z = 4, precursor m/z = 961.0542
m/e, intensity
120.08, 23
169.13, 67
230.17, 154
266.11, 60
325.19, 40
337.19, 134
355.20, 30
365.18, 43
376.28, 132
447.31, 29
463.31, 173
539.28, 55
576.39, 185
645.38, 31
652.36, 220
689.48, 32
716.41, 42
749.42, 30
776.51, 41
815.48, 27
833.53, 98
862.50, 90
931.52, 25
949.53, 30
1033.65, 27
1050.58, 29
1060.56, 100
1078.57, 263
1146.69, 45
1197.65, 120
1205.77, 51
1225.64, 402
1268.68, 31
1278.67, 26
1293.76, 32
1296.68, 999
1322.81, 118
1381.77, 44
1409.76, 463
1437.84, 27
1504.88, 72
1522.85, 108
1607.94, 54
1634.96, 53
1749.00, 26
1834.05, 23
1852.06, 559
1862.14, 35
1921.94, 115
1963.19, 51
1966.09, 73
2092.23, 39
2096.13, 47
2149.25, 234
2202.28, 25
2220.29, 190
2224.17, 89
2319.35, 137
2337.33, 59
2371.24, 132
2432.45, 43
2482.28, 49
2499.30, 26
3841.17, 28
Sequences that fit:
1) [+229.1629]-DGHLPISEFALLVAGETK[+229.1629]PSSSLSIGSIISK[+229.1629] [0.99]
Molecular formula: C165[13C]12H293N38[15N]3O52
Share of listed intensity explained: 71%
Bonds covered: 24 of 30
Protein's organism: Homo sapiens
Explained peaks:
1296.68 b10
1409.76 b11
1225.64 b9
1078.57 b8
2149.25 y17
652.36 b4
2220.29 y18
576.39 y3
463.31 y2
230.17 intact tag
2319.35 y19
376.28 y1
1197.65 a9
1522.85 b12
1060.56 b8-H2O
833.53 y6
862.50 b6
1504.88 y13
2337.33 b18
539.28 b3
1963.19 y15
1381.77 a11
2432.45 y20
776.51 y5
2092.23 y16
1862.14 y14
689.48 y4
1268.68 a10
645.38 internal-GETK[+229.1629]
949.53 b7
749.42 b5
1050.58 a8
1437.84 y24-H2O++
1033.65 y8
1749.00 y30++
1278.67 b10-H2O
931.52 b7-H2O
2202.28 y18-H2O
120.08 imm(F)

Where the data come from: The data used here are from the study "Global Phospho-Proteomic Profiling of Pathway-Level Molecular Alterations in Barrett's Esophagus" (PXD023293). Biological source: Homo sapiens. Sample details: material: esophageal biopsy; multiplexed: Barrett's esophagus, paired adjacent normal and non-Barrett's control biopsies. The protease here was trypsin. Run on Q Exactive HF-X. Multiply charged fragments may be listed at their singly charged m/z, since the data were charge-deconvoluted.